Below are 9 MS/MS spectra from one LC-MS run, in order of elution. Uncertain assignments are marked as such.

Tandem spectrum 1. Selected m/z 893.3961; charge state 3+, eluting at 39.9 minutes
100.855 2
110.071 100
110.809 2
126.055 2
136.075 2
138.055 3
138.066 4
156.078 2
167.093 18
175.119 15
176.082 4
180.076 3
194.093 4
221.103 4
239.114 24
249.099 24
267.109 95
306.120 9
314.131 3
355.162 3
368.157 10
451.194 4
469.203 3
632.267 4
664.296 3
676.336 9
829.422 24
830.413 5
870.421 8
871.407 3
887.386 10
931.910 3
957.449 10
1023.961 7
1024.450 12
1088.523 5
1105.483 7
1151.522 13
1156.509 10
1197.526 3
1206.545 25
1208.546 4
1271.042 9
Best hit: HETTYGQTGEATGHGH(cam)SGHGQSTQR, probability 0.25 / HETTYGQTGEATGH(cam)GHSGHGQSTQR, probability 0.10 / none of these, probability 0.65
Measured neutral mass: 2677.166 Da
Assignments for the first candidate: 110.071 -> immonium H; 136.075 -> immonium Y; 175.119 -> y1+; 239.114 -> a2+; 249.099 -> b2-H2O+; 267.109 -> b2+; 368.157 -> b3+; 451.194 -> b4-H2O+; 469.203 -> b4+; 632.267 -> b5+; 664.296 -> y12-H2O++; 676.336 -> y6+; 870.421 -> y8+; 887.386 -> precursor-H2O+++; 957.449 -> y9+; 1023.961 -> y20++; 1105.483 -> y21++; 1151.522 -> y10+; 1197.526 -> y23-H2O++; 1206.545 -> y23++; 1208.546 -> y11+; 1271.042 -> y24++

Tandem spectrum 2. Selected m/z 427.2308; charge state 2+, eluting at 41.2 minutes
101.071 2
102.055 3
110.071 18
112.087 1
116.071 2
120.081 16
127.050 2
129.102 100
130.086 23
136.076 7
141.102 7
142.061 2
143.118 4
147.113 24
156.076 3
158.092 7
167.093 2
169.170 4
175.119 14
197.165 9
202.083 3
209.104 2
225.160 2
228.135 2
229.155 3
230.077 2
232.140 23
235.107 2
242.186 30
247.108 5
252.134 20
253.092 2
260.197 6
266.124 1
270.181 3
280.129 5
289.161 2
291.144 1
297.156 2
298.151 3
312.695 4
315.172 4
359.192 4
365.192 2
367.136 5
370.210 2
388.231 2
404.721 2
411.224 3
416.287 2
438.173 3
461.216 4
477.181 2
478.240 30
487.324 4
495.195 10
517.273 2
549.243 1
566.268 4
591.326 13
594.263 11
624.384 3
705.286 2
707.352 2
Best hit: (cam)-GDHAGVLK, probability 0.85 / none of these, probability 0.15
Intensity explained: 55%; Organism: Homo sapiens; Measured neutral mass: 852.447 Da
Assignments: 110.071 -> immonium H; 129.102 -> y1-H2O+; 130.086 -> y1-NH3+; 147.113 -> y1+; 202.083 -> a2+; 228.135 -> int AGV; 230.077 -> b2+; 242.186 -> y2-H2O+; 260.197 -> y2+; 266.124 -> int HAG; 270.181 -> int GVL; 312.695 -> y6++; 365.192 -> int HAGV; 367.136 -> b3+; 370.210 -> y7++; 416.287 -> y4+; 438.173 -> b4+; 477.181 -> b5-H2O+; 487.324 -> y5+; 495.195 -> b5+; 566.268 -> a6+; 594.263 -> b6+; 624.384 -> y6+; 707.352 -> b7+

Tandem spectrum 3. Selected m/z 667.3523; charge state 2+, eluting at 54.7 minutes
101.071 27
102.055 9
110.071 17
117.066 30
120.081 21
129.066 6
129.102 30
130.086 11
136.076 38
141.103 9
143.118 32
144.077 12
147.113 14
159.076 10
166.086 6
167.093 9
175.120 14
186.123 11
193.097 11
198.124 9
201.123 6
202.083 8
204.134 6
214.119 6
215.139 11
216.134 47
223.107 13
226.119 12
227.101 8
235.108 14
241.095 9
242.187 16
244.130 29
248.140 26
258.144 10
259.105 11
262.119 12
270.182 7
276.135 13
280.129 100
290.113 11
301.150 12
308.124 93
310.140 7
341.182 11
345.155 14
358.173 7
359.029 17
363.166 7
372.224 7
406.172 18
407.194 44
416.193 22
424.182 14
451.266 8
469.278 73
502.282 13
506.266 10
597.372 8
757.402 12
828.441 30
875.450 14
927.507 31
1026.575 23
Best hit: (cam)-SYVVAC(cam)KPPQK, probability 0.65 / none of these, probability 0.35
Measured neutral mass: 1332.690 Da
Assignments: 101.071 -> immonium Q; 117.066 -> a1+; 129.102 -> y1-H2O+; 130.086 -> y1-NH3+; 136.076 -> immonium Y; 147.113 -> y1+; 198.124 -> int PQ-CO; 226.119 -> int PQ; 258.144 -> y2-NH3+; 270.182 -> int VVA; 280.129 -> a2+; 290.113 -> b2-H2O+; 308.124 -> b2+; 372.224 -> y3+; 407.194 -> b3+; 451.266 -> y4-H2O+; 469.278 -> y4+; 506.266 -> b4+; 597.372 -> y5+; 757.402 -> y6+; 828.441 -> y7+; 927.507 -> y8+; 1026.575 -> y9+

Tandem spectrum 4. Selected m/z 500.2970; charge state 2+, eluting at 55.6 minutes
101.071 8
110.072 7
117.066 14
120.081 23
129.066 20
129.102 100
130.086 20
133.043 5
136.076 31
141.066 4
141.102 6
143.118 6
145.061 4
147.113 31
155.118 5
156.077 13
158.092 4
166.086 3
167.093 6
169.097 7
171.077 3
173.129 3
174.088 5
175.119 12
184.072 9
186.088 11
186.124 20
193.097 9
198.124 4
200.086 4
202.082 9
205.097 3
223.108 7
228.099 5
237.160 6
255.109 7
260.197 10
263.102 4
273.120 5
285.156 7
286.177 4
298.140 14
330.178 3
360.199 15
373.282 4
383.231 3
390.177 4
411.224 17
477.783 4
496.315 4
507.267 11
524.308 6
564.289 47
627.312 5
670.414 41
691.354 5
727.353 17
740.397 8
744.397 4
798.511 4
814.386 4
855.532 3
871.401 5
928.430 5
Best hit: (cam)-SGKPAELLK, probability 0.85 / none of these, probability 0.15
Intensity explained: 44%; Organism: Homo sapiens; Measured neutral mass: 998.579 Da
Assignments: 117.066 -> a1+; 129.102 -> y1-H2O+; 130.086 -> y1-NH3+; 145.061 -> b1+; 147.113 -> y1+; 174.088 -> a2+; 184.072 -> b2-H2O+; 202.082 -> b2+; 260.197 -> y2+; 298.140 -> int PAE; 330.178 -> b3+; 373.282 -> y3+; 411.224 -> int PAEL; 524.308 -> int PAELL; 627.312 -> b6+; 670.414 -> y6+; 740.397 -> b7+; 798.511 -> y7+; 855.532 -> y8+

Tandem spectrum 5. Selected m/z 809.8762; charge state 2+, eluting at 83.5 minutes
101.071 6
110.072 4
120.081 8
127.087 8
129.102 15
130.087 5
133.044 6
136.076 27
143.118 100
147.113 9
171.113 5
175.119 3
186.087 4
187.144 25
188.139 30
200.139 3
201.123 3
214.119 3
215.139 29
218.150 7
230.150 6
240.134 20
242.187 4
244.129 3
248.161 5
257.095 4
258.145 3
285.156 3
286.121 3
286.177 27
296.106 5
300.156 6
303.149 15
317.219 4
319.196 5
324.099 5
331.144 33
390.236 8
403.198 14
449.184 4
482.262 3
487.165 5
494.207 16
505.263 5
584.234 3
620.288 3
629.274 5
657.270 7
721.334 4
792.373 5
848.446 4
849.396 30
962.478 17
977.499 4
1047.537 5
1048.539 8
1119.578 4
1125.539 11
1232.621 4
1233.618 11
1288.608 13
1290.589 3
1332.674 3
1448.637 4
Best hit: (cam)-LC(cam)YYIGATDDAATK, probability 0.85 / none of these, probability 0.15
Intensity explained: 58%; Organism: Homo sapiens; Measured neutral mass: 1617.738 Da
Assignments: 129.102 -> y1-H2O+; 130.087 -> y1-NH3+; 133.044 -> immonium C(cam); 136.076 -> immonium Y; 143.118 -> a1+; 147.113 -> y1+; 171.113 -> b1+; 230.150 -> y2-H2O+; 244.129 -> int AAT; 248.161 -> y2+; 296.106 -> int C(cam)Y-CO; 303.149 -> a2+; 319.196 -> y3+; 324.099 -> int C(cam)Y; 331.144 -> b2+; 390.236 -> y4+; 487.165 -> int C(cam)YY; 494.207 -> b3+; 505.263 -> y5+; 620.288 -> y6+; 629.274 -> a4+; 657.270 -> b4+; 721.334 -> y7+; 792.373 -> y8+; 849.396 -> y9+; 962.478 -> y10+; 1125.539 -> y11+; 1288.608 -> y12+; 1448.637 -> y13+

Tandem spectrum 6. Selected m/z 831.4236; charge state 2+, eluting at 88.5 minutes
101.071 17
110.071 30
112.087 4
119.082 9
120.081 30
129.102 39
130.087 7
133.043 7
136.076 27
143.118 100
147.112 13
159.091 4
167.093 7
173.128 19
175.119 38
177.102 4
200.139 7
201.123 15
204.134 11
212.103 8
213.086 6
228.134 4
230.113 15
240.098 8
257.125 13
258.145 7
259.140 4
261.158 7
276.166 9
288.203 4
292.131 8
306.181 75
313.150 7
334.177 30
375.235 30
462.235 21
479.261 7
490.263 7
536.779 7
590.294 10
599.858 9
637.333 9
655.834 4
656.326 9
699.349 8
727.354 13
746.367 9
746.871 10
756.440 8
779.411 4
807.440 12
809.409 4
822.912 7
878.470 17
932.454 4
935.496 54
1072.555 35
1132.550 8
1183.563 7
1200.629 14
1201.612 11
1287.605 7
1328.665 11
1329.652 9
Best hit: (cam)-LYQQHGAGLFDVTR, probability 0.90
Intensity explained: 74%; Organism: Homo sapiens; Measured neutral mass: 1660.833 Da
Assignments: 101.071 -> immonium Q; 110.071 -> immonium H; 112.087 -> immonium R-NH3; 120.081 -> immonium F; 136.076 -> immonium Y; 143.118 -> a1+; 173.128 -> int VT-CO; 175.119 -> y1+; 201.123 -> int VT; 257.125 -> int QQ; 259.140 -> y2-NH3+; 261.158 -> int LF; 276.166 -> y2+; 292.131 -> int YQ; 306.181 -> a2+; 334.177 -> b2+; 375.235 -> y3+; 462.235 -> b3+; 490.263 -> y4+; 536.779 -> y10++; 590.294 -> b4+; 637.333 -> y5+; 655.834 -> y12-H2O++; 656.326 -> y12-NH3++; 727.354 -> b5+; 746.367 -> y13++; 746.871 -> y13++ 13C; 807.440 -> y7+; 822.912 -> precursor-NH3++; 878.470 -> y8+; 935.496 -> y9+; 1072.555 -> y10+; 1200.629 -> y11+; 1287.605 -> b11+; 1328.665 -> y12+

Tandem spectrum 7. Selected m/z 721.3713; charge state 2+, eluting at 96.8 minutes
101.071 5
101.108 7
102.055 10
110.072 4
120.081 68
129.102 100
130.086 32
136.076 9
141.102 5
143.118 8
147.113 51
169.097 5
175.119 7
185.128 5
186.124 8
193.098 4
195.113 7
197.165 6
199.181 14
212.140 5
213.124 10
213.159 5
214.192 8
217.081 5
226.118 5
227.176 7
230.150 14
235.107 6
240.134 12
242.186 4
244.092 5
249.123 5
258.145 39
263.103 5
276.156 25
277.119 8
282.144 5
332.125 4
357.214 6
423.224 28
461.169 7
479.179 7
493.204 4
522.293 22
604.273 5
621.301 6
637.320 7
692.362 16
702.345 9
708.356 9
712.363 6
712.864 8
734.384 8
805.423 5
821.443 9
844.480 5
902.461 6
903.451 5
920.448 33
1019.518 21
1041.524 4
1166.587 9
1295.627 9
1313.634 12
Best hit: no peptide assigned
Measured neutral mass: 1440.728 Da

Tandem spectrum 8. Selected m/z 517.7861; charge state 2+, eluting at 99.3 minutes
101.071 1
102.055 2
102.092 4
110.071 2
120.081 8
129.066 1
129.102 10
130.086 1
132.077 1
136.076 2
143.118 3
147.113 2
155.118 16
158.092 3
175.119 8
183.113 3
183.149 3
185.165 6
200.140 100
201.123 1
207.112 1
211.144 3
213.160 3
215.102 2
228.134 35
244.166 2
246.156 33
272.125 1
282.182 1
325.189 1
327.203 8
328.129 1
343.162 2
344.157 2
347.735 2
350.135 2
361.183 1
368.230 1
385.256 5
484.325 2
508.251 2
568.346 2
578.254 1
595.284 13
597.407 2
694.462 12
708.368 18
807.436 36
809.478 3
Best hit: (cam)-GIVISFDAR, probability 0.70 / none of these, probability 0.30
Measured neutral mass: 1033.558 Da
Assignments: 120.081 -> immonium F; 158.092 -> y1-NH3+; 175.119 -> y1+; 183.113 -> int IS-H2O; 185.165 -> int IV-CO; 200.140 -> a2+; 201.123 -> int IS; 213.160 -> int IV; 228.134 -> b2+; 246.156 -> y2+; 327.203 -> b3+; 344.157 -> y3-NH3+; 350.135 -> int SFD; 361.183 -> y3+; 508.251 -> y4+; 578.254 -> y5-NH3+; 595.284 -> y5+; 708.368 -> y6+; 807.436 -> y7+

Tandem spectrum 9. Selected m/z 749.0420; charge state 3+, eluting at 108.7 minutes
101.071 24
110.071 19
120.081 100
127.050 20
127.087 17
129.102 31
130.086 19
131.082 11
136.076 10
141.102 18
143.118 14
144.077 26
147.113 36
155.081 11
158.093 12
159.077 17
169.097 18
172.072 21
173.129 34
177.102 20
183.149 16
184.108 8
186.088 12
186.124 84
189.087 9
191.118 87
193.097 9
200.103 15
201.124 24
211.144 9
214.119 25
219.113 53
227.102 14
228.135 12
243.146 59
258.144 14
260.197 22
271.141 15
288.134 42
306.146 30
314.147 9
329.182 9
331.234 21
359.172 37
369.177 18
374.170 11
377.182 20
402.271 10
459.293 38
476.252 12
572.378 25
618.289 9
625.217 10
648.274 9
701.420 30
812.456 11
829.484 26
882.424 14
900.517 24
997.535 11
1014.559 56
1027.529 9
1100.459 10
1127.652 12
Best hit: not identified
Measured neutral mass: 2244.104 Da

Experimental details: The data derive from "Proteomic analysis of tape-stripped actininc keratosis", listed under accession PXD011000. The sample material stems from Homo sapiens. The digesting enzyme was trypsin. Spectra from Q Exactive, fragmentation method HCD.